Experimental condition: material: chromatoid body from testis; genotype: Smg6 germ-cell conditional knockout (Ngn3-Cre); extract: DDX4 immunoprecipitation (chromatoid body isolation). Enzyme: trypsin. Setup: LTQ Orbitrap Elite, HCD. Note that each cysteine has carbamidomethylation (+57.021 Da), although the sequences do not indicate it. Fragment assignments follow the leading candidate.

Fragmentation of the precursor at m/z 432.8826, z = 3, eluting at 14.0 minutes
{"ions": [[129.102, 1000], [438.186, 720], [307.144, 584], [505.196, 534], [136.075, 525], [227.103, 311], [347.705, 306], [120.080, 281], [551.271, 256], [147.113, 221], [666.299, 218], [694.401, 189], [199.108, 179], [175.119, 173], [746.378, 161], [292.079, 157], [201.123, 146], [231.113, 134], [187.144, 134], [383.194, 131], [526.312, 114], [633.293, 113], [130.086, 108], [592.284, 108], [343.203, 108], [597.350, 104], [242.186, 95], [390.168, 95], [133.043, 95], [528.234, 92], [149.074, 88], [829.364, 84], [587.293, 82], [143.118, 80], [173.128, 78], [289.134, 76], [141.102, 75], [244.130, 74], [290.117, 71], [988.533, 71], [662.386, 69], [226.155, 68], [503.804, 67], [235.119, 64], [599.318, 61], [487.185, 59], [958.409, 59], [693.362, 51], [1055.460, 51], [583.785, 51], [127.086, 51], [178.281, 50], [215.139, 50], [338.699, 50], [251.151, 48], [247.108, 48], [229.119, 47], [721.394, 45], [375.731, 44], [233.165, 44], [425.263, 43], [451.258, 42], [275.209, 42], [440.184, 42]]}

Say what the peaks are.
| m/z | ion |
|---|---|
| 147.11 | y1 +K |
| 307.14 | y2 +C |
| 438.19 | y3 +M |
| 551.27 | y4 +I |
| 666.30 | y5 +D |
| 829.36 | y6 +Y |
| 958.41 | y7 +E |
| 1055.46 | y8 +P |
| 528.23 | y8(2+) |
| 592.28 | y9(2+) +K |
| 242.19 | b2 +LK |
| 746.38 | b6 |
| 129.10 | y1-H2O |
| 130.09 | y1-NH3 |
| 289.13 | y2-H2O |
| 290.12 | y2-NH3 |
| 451.26 | b4-NH3 |
| 390.17 | int PEY |
| 505.20 | int PEYD |
| 133.04 | immonium C(cam) |
| 136.08 | immonium Y |

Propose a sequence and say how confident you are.
LKPEYDIMCK, probability 99%

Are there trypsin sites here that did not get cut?
None were missed.

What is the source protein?
Obg-like ATPase 1 (Ola1, Q9CZ30), residues 179 to 188.

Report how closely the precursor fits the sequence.
Theoretical m/z 432.8824; mass error +0.5 ppm.

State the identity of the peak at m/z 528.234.
The identity of the m/z 528.234 peak is y8(2+): the last 8 residues (PEYDIMCK), charge 2+.